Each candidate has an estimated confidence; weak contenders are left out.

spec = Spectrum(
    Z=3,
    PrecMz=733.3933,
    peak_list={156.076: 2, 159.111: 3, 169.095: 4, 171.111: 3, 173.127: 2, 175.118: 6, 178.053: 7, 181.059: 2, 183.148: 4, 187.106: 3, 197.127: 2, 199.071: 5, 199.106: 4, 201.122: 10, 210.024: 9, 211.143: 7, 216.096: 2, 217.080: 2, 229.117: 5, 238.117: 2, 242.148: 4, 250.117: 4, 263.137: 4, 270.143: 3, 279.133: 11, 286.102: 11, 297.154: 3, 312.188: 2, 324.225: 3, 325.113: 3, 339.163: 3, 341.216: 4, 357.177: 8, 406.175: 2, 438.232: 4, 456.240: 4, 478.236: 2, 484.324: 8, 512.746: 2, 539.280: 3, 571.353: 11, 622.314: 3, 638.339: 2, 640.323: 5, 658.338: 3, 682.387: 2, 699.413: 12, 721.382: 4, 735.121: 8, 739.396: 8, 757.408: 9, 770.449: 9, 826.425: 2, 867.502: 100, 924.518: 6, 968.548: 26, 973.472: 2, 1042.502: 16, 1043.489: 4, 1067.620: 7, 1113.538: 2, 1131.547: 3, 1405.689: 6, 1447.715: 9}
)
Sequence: TPLSGTTVSESAVTPAQSPVLR
Confidence in the match: secure
Mods: none; Chemical formula: C94H160N26O34; Calculated mass: 2197.1590 Da; Bonds covered: 14 of 21; Protein match: Polypyrimidine tract-binding protein 2 (Ptbp2, Q91Z31); Position in protein: 161-182; Measured neutral mass: 2197.158 Da; Cleavage: one end was not made by the enzyme
Peak identities:
m/z 159.111: internal-VS-CO
m/z 169.095: internal-PA
m/z 171.111: a2
m/z 173.127: internal-LS-CO
m/z 175.118: y1
m/z 183.148: internal-PL-CO
m/z 187.106: internal-VS
m/z 197.127: internal-PV
m/z 199.071: internal-SE-H2O
m/z 199.106: b2
m/z 201.122: internal-LS
m/z 211.143: internal-PL
m/z 216.096: internal-QS
m/z 217.080: internal-SE
m/z 270.143: internal-TPA
m/z 297.154: internal-PAQ
m/z 312.188: b3
m/z 438.232: b5-H2O
m/z 456.240: b5
m/z 484.324: y4
m/z 539.280: b6-H2O
m/z 571.353: y5
m/z 640.323: b7-H2O
m/z 658.338: b7
m/z 682.387: y6-NH3
m/z 699.413: y6
m/z 721.382: y14²⁺
m/z 739.396: b8-H2O
m/z 757.408: b8
m/z 770.449: y7
m/z 826.425: b9-H2O
m/z 867.502: y8
m/z 968.548: y9
m/z 973.472: b10
m/z 1042.502: b11-H2O
m/z 1067.620: y10
m/z 1113.538: b12-H2O
m/z 1131.547: b12

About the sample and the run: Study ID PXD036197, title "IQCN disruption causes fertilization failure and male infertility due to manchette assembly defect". The sample under study is from Mus musculus. Sample conditions: strain: C57BL/6J; material: testis; time: 8 weeks of age; extract: calmodulin immunoprecipitation eluate. Digestion enzyme: trypsin. Source instrument: Q Exactive HF. The peak lists were processed by MaxQuant, which moves fragments of known charge to their 1+ m/z.